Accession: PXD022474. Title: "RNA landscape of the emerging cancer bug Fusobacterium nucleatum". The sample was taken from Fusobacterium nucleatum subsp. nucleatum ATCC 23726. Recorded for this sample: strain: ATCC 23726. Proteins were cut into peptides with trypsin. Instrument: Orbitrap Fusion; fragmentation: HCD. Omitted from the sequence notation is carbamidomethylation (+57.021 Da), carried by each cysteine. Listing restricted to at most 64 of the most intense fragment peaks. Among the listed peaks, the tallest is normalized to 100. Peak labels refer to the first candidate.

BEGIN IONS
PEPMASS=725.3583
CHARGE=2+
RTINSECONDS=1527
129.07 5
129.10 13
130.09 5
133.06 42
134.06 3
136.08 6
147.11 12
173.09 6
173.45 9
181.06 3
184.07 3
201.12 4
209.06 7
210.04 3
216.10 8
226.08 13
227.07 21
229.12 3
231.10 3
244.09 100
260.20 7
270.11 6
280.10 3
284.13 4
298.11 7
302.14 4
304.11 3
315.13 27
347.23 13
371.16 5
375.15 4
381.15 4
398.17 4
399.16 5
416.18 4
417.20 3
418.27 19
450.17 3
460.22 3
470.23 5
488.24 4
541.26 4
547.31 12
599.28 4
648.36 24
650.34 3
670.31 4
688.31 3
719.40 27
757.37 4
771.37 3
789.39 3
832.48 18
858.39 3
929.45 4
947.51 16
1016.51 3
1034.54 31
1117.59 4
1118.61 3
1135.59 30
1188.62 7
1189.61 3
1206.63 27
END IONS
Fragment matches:
- y1 +K, 147.11
- y2 +L, 260.20
- y3 +S, 347.23
- y4 +A, 418.27
- y5 +E, 547.31
- y6 +T, 648.36
- y7 +A, 719.40
- y8 +L, 832.48
- y9 +D, 947.51
- y10 +S, 1034.54
- y11 +T, 1135.59
- y12 +A, 1206.63
- b2 +DQ, 244.09
- b3 +A, 315.13
- b4 +T, 416.18
- y1-H2O, 129.10
- y1-NH3, 130.09
- y11-H2O, 1117.59
- y12-H2O, 1188.62
- y12-NH3, 1189.61
- b2-H2O, 226.08
- b2-NH3, 227.07
- b3-NH3, 298.11
- b4-H2O, 398.17
- a2, 216.10
- internal-AT, 173.09
- internal-SL, 201.12
- internal-DL, 229.12
- internal-TE, 231.10
- internal-ATE-H2O, 284.13
- internal-ATE, 302.14
- internal-TSD, 304.11
- internal-ATSD, 375.15
- internal-TSDL, 417.20
Shortlist:
  DQATSDLATEASLK (very high, 99%)
Modifications: none
Calculated monoisotopic mass: 1448.6995 Da
Mass error: +1.8 ppm
Matched intensity: 75%
Cleavages seen: 12 of 13
Organism: Fusobacterium nucleatum
Stretches of unproven order: D1-Q2